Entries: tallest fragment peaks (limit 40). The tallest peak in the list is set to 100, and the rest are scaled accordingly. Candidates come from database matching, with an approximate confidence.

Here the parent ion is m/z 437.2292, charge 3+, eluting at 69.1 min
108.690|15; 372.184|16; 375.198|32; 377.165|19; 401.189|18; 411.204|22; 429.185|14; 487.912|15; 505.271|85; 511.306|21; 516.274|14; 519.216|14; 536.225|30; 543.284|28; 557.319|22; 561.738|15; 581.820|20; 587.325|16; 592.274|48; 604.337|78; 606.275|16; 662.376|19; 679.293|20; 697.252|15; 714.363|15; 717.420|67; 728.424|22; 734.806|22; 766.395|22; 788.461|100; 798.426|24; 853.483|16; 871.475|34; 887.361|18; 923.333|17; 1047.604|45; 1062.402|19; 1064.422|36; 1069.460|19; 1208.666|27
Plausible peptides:
#1 FNLM[Oxidation]AIVSDRK	probable, 90%
Molecular formula: C57H96N16O17S
Mass error: -15.4 ppm
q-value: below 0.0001
From protein: Ubiquitin carboxyl-terminal hydrolase isozyme L5 (UCHL5, Q9Y5K5)
Protein positions: 218-228
Taxon: Homo sapiens
Peak assignments:
108.690|15 n/a; 372.184|16 n/a; 375.198|32 b3; 377.165|19 n/a; 401.189|18 n/a; 411.204|22 n/a; 429.185|14 n/a; 487.912|15 n/a; 505.271|85 y4; 511.306|21 n/a; 516.274|14 y9-NH3^2+; 519.216|14 n/a; 536.225|30 n/a; 543.284|28 n/a; 557.319|22 n/a; 561.738|15 n/a; 581.820|20 y10^2+; 587.325|16 n/a; 592.274|48 n/a; 604.337|78 y5; 606.275|16 n/a; 662.376|19 n/a; 679.293|20 n/a; 697.252|15 n/a; 714.363|15 n/a; 717.420|67 y6; 728.424|22 n/a; 734.806|22 n/a; 766.395|22 n/a; 788.461|100 y7; 798.426|24 n/a; 853.483|16 n/a; 871.475|34 n/a; 887.361|18 n/a; 923.333|17 n/a; 1047.604|45 n/a; 1062.402|19 n/a; 1064.422|36 n/a; 1069.460|19 n/a; 1208.666|27 n/a

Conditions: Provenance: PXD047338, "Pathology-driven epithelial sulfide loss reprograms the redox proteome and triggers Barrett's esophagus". The material is from Homo sapiens. Sample details: material: esophageal biopsy. Protease for the digest: trypsin. For these measurements the instrument was timsTOF Pro 2.